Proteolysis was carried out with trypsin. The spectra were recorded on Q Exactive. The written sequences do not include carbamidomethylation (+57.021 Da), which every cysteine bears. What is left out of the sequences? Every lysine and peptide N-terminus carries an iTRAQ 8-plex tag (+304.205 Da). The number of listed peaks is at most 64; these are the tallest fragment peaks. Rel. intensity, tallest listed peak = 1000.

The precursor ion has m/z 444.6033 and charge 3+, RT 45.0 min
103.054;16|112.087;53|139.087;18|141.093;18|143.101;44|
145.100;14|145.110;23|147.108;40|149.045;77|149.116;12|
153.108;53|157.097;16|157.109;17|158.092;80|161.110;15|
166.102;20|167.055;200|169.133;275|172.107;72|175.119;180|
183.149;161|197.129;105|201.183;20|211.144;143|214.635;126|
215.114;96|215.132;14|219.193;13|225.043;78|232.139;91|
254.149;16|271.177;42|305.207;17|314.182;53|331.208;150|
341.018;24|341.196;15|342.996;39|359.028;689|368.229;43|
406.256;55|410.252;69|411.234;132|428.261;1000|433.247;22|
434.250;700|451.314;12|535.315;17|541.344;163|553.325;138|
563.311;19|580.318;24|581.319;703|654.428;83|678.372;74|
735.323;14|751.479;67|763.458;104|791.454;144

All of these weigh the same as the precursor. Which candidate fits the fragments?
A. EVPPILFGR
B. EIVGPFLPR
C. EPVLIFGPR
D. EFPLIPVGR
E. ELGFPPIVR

D, EFPLIPVGR.

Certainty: 0.99
Annotation:
| m/z | ion |
|---|---|
| 112.087 | Imm-R-17 |
| 157.097 | int(VG) |
| 157.109 | y1-18 |
| 158.092 | y1-17 |
| 169.133 | int(PV-28) |
| 175.119 | y1 |
| 183.149 | int(PL-28) |
| 197.129 | int(PV) |
| 211.144 | int(PL) |
| 214.635 | y4^2+ |
| 215.114 | y2-17 |
| 232.139 | y2 |
| 254.149 | int(PVG) |
| 271.177 | y5^2+ |
| 314.182 | y3-17 |
| 331.208 | y3 |
| 406.256 | a1 |
| 410.252 | y4-18 |
| 411.234 | y4-17 |
| 428.261 | y4 |
| 434.250 | b1 |
| 541.344 | y5 |
| 553.325 | a2 |
| 563.311 | b2-18 |
| 581.319 | b2 |
| 654.428 | y6 |
| 678.372 | b3 |
| 751.479 | y7 |
| 763.458 | a4 |
| 791.454 | b4 |